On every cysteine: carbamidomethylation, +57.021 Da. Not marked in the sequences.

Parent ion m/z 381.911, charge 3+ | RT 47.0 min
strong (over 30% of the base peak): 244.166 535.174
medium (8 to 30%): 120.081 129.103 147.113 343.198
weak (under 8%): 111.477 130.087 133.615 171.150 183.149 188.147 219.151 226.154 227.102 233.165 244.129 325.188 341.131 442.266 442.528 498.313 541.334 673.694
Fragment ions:
147.113,y1
244.166,y2
244.129,b2
343.198,b3
442.266,b4
541.334,b5
129.103,y1-H2O
130.087,y1-NH3
226.154,y2-H2O
227.102,b2-NH3
325.188,b3-H2O
120.081,imm(F)
Proposed sequence: KDVVVVFIPK
How sure: firm
Modifications: none | Chemical formula: C56H94N12O13 | Matched intensity: 47% | Bond coverage: 6 of 9 | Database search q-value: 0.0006 | Protein: Periplasmic binding protein domain-containing protein (HMPREF9195_00529, A0AA87NTS4)

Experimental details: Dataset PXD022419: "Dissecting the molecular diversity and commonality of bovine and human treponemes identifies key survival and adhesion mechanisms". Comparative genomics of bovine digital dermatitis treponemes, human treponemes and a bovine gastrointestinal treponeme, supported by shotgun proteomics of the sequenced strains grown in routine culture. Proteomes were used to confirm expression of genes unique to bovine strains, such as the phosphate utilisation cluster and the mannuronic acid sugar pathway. Recorded for this sample: material: cell pellet. Enzymatic digestion was performed using trypsin. The measurements were made on Q Exactive.